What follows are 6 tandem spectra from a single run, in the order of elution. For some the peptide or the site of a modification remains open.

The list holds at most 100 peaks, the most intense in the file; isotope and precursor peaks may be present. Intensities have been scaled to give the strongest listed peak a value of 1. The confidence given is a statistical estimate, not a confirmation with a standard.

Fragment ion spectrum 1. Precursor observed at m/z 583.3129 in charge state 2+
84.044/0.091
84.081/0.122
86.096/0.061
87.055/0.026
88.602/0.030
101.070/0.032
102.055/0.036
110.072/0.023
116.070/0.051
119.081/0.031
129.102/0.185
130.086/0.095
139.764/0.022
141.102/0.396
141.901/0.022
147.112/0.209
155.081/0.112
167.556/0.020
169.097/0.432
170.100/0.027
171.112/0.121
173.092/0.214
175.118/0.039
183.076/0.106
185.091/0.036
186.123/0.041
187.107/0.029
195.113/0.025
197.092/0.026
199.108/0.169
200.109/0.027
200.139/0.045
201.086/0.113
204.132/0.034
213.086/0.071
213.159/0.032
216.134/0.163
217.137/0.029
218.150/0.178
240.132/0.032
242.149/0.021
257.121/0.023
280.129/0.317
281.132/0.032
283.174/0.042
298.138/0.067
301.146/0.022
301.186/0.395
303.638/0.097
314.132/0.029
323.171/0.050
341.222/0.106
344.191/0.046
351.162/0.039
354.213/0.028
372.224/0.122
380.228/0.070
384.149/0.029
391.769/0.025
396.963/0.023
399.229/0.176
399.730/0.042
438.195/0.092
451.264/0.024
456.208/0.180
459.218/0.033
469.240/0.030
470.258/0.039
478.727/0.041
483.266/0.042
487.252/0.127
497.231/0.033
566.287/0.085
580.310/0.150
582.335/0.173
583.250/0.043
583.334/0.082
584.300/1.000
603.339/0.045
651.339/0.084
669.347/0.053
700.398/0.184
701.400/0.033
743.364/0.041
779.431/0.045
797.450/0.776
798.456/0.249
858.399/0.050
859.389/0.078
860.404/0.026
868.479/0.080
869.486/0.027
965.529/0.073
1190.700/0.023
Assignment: EAPAPPK(+57.02)AEAK - 0.70
Peak labels: 147.112 y1, 218.150 y2, 603.339 y5, 700.398 y6, 797.450 y7, 399.229 y7(2+), 868.479 y8, 965.529 y9, 201.086 b2, 298.138 b3, 129.102 y1-H2O, 130.086 y1-NH3, 200.139 y2-H2O, 779.431 y7-H2O, 183.076 b2-H2O, 280.129 b3-H2O, 351.162 b4-H2O, 102.055 a1, 173.092 a2, 240.132 int. APA, 354.213 int. PK(+57.02)A, 380.228 int. PPK(+57.02), 451.264 int. APPK(+57.02), 580.310 int. PPK(+57.02)AE, 651.339 int. PPK(+57.02)AEA, 84.044 E-H2O immonium, 84.081 K-NH3 immonium, 281.132 b3-H2O 13C, 399.730 y7(2+) 13C, 701.400 y6 13C, 798.456 y7 13C, 869.486 y8 13C

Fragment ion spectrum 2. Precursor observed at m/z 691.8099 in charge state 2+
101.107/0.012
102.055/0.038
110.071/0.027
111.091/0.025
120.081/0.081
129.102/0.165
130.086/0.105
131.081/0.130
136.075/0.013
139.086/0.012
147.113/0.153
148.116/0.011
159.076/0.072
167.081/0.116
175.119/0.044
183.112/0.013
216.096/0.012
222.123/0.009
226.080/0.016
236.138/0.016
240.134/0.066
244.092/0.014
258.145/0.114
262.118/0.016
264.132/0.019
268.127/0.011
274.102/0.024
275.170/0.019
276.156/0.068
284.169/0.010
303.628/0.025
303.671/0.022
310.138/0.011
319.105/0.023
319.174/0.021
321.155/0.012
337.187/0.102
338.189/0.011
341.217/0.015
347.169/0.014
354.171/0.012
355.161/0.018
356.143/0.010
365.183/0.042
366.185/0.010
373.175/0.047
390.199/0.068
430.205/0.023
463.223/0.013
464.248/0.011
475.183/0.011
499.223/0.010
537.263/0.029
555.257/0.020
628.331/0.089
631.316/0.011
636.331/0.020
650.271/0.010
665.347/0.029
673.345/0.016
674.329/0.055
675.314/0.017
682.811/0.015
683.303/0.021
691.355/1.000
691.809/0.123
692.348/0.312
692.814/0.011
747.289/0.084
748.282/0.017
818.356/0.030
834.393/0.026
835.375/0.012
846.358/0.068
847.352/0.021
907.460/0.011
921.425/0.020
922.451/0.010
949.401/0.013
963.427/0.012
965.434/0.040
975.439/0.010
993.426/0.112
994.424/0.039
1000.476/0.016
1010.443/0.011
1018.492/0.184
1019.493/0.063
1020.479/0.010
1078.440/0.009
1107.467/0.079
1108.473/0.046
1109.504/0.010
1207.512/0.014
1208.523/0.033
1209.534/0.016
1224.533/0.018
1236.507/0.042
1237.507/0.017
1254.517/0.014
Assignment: SADSDRDVFNEK - 0.99
Formula: C56H87N17O24 | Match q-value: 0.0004 | Protein match: Peptidylprolyl isomerase domain and WD repeat-containing protein 1 (PPWD1, Q96BP3) | Protein positions: 461-472 | Protein's organism: Homo sapiens
Peak labels: 147.113 y1, 276.156 y2, 390.199 y3, 537.263 y4, 636.331 y5, 907.460 y7, 1109.504 y9, 555.257 y9(2+), 1224.533 y10, 159.076 b2, 274.102 b3, 747.289 b7, 846.358 b8, 993.426 b9, 1107.467 b10, 1236.507 b11, 129.102 y1-H2O, 130.086 y1-NH3, 258.145 y2-H2O, 373.175 y3-NH3, 1207.512 y10-NH3, 131.081 a2, 818.356 a8, 965.434 a9, 682.811 p-H2O(2+), 683.303 p-NH3(2+), 691.809 p(2+), 216.096 int. NE-CO, 226.080 int. NE-H2O, 244.092 int. NE, 262.118 int. FN, 101.107 K immonium, 102.055 E immonium, 120.081 F immonium, 148.116 y1 13C, 994.424 b9 13C, 1108.473 b10 13C, 1237.507 b11 13C

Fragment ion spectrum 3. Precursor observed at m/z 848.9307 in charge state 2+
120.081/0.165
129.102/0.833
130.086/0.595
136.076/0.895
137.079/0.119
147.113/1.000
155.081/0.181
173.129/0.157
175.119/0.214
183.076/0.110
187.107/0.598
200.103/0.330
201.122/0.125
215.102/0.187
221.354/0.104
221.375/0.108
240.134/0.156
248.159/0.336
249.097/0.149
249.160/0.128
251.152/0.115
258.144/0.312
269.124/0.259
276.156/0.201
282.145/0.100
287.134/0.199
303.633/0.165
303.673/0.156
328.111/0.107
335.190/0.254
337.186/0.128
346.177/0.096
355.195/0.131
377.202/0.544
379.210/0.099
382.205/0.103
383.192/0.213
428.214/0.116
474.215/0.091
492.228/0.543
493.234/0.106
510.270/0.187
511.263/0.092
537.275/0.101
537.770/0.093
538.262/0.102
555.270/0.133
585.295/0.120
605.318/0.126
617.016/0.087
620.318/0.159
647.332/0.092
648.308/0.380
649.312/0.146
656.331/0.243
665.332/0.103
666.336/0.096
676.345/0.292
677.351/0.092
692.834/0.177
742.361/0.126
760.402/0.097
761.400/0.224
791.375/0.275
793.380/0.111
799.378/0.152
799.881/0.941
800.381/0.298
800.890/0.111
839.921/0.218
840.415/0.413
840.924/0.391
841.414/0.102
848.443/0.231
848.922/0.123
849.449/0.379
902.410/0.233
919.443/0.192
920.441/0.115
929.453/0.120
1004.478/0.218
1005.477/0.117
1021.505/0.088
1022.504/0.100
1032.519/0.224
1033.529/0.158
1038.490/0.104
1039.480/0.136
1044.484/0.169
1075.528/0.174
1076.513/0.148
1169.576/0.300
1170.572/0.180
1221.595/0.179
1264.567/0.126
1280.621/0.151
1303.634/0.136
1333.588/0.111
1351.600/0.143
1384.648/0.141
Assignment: QASIQHIQN(+0.98)AIDTEK - 0.99
Formula: C71H117N21O27 | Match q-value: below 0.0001 | Protein match: ATP synthase peripheral stalk subunit b, mitochondrial (ATP5PB, P24539) | Protein positions: 140-154 | Protein's organism: Homo sapiens
Peak labels: 147.113 y1, 276.156 y2, 377.202 y3, 492.228 y4, 605.318 y5, 676.345 y6, 791.375 y7, 919.443 y8, 1032.519 y9, 1169.576 y10, 585.295 y10(2+), 200.103 b2, 287.134 b3, 665.332 b6, 1021.505 b9, 511.263 b9(2+), 129.102 y1-H2O, 130.086 y1-NH3, 258.144 y2-H2O, 474.215 y4-H2O, 902.410 y8-NH3, 1280.621 y11-NH3, 183.076 b2-NH3, 269.124 b3-H2O, 382.205 b4-H2O, 383.192 b4-NH3, 510.270 b5-H2O, 647.332 b6-H2O, 648.308 b6-NH3, 760.402 b7-H2O, 761.400 b7-NH3, 1004.478 b9-NH3, 1075.528 b10-NH3, 537.770 b10-H2O(2+), 538.262 b10-NH3(2+), 1303.634 b12-NH3, 839.921 p-H2O(2+), 840.415 p-NH3(2+), 848.922 p(2+), 173.129 int. SI-CO, 201.122 int. SI, 251.152 int. HI, 379.210 int. IQH, 428.214 int. IQN(+0.98)A, 493.234 y4 13C, 649.312 b6-NH3 13C, 677.351 y6 13C, 840.924 p-NH3(2+) 13C, 920.441 y8 13C, 1005.477 b9-NH3 13C, 1022.504 b9 13C, 1033.529 y9 13C, 1170.572 y10 13C

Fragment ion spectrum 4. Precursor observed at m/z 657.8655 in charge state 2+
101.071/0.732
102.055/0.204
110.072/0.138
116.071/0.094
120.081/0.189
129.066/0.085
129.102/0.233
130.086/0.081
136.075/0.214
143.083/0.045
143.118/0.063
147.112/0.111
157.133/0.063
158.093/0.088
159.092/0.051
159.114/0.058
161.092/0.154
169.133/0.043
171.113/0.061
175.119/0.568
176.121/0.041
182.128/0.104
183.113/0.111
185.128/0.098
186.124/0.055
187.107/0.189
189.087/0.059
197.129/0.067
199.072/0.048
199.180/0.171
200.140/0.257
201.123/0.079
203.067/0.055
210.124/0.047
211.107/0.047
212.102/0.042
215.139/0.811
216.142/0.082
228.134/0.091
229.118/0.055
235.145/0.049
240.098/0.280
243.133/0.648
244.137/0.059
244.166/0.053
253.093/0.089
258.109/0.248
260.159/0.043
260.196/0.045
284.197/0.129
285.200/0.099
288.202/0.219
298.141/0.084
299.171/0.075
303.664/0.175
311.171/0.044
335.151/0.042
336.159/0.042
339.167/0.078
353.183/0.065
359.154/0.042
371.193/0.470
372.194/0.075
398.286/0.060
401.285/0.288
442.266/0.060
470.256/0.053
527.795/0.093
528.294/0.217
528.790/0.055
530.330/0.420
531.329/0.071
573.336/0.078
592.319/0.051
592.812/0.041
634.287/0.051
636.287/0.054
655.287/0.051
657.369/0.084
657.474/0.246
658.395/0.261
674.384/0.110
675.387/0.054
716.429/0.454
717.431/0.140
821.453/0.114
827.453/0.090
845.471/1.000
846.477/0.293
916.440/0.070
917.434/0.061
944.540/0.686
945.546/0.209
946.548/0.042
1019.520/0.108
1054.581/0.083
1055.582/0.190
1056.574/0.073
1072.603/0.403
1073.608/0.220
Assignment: LEQVEK(+58.01)ELLR - 0.75
Peak labels: 175.119 y1, 288.202 y2, 401.285 y3, 530.330 y4, 716.429 y5, 845.471 y6, 944.540 y7, 1072.603 y8, 243.133 b2, 371.193 b3, 470.256 b4, 158.093 y1-NH3, 1054.581 y8-H2O, 527.795 y8-H2O(2+), 528.294 y8-NH3(2+), 592.319 y9-H2O(2+), 592.812 y9-NH3(2+), 353.183 b3-H2O, 215.139 a2, 442.266 a4, 200.140 int. QV-CO, 201.123 int. VE-CO, 211.107 int. VE-H2O, 228.134 int. QV, 229.118 int. VE, 240.098 int. EQ-H2O, 258.109 int. EQ, 101.071 Q immonium, 102.055 E immonium, 176.121 y1 13C, 216.142 a2 13C, 244.137 b2 13C, 372.194 b3 13C, 531.329 y4 13C, 717.431 y5 13C, 846.477 y6 13C, 945.546 y7 13C, 946.548 y7 13C2, 1073.608 y8 13C

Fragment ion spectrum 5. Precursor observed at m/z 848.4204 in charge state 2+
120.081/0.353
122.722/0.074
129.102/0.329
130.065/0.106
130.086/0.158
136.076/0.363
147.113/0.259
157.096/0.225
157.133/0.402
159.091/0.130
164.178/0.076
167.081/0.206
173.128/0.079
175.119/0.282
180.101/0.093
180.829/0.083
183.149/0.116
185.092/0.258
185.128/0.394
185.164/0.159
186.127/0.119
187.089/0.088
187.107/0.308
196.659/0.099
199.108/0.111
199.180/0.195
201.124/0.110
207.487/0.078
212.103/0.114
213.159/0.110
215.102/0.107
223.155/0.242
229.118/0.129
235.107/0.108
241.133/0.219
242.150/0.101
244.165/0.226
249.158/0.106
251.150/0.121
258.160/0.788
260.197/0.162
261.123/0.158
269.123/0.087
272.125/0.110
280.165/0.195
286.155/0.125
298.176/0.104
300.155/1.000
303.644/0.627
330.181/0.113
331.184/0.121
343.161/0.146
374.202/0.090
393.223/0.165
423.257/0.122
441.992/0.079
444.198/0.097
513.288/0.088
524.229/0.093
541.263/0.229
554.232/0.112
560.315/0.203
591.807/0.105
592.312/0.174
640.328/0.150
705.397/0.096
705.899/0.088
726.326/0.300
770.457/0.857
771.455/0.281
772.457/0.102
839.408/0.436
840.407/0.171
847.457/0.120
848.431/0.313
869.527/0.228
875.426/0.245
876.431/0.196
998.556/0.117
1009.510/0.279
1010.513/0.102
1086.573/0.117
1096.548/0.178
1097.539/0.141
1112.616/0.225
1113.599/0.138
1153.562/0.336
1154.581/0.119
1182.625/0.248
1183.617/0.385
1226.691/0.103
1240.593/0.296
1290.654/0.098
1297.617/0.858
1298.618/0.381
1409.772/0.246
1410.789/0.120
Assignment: unidentified

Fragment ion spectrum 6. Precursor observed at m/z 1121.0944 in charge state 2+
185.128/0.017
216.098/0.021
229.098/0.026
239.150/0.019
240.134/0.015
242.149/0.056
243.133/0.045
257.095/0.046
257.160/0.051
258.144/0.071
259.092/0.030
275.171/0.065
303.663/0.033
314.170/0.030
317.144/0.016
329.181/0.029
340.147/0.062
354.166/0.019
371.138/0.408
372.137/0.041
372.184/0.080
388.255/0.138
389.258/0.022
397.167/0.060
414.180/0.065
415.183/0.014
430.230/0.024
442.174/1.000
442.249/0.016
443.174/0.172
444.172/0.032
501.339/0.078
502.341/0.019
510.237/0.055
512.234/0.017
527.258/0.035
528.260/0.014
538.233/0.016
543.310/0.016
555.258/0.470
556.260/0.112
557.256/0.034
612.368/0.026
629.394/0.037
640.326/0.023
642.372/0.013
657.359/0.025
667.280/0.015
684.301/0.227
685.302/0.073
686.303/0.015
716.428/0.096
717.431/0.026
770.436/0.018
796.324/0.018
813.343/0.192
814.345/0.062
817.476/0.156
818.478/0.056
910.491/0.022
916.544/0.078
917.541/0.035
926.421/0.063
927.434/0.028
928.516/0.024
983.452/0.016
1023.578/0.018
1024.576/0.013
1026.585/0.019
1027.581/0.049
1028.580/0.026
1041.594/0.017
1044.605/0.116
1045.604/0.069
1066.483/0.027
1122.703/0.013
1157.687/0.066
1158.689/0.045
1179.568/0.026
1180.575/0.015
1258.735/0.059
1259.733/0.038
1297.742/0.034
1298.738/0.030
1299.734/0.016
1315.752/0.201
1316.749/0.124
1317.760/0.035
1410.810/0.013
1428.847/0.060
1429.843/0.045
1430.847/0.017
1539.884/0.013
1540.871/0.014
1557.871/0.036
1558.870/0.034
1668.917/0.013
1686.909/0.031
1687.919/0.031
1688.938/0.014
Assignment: C(+39.99)LNALEELGTLQVTSQILQK - 0.75
Peak labels: 275.171 y2, 388.255 y3, 501.339 y4, 629.394 y5, 716.428 y6, 817.476 y7, 916.544 y8, 1044.605 y9, 1157.687 y10, 1258.735 y11, 1315.752 y12, 1428.847 y13, 1557.871 y14, 1686.909 y15, 257.095 b2, 371.138 b3, 442.174 b4, 555.258 b5, 684.301 b6, 813.343 b7, 926.421 b8, 983.452 b9, 257.160 y2-H2O, 258.144 y2-NH3, 612.368 y5-NH3, 1026.585 y9-H2O, 1027.581 y9-NH3, 1297.742 y12-H2O, 1539.884 y14-H2O, 770.436 y14-H2O(2+), 1668.917 y15-H2O, 538.233 b5-NH3, 667.280 b6-NH3, 796.324 b7-NH3, 1066.483 b10-H2O, 1179.568 b11-H2O, 229.098 a2, 414.180 a4, 185.128 int. AL, 216.098 int. SQ, 242.149 int. LQ, 243.133 int. LE, 259.092 int. EE, 314.170 int. ALE, 317.144 int. TSQ, 329.181 int. QVT, 430.230 int. TSQI, 389.258 y3 13C, 415.183 a4 13C, 443.174 b4 13C, 502.341 y4 13C, 556.260 b5 13C, 685.302 b6 13C, 686.303 b6 13C2, 717.431 y6 13C, 814.345 b7 13C, 818.478 y7 13C, 917.541 y8 13C, 1028.580 y9-NH3 13C, 1045.604 y9 13C, 1158.689 y10 13C, 1180.575 b11-H2O 13C, 1259.733 y11 13C, 1298.738 y12-H2O 13C, 1299.734 y12-H2O 13C2, 1316.749 y12 13C, 1317.760 y12 13C2, 1429.843 y13 13C, 1430.847 y13 13C2, 1558.870 y14 13C, 1687.919 y15 13C

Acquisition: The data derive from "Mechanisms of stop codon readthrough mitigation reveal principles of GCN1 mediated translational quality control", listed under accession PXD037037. The study's record names Caenorhabditis elegans and Homo sapiens. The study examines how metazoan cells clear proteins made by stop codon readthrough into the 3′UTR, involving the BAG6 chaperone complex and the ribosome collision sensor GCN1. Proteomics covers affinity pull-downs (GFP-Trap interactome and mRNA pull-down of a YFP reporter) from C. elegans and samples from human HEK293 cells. For digestion, trypsin was used. The instrument was Q Exactive HF, and the fragmentation method was HCD.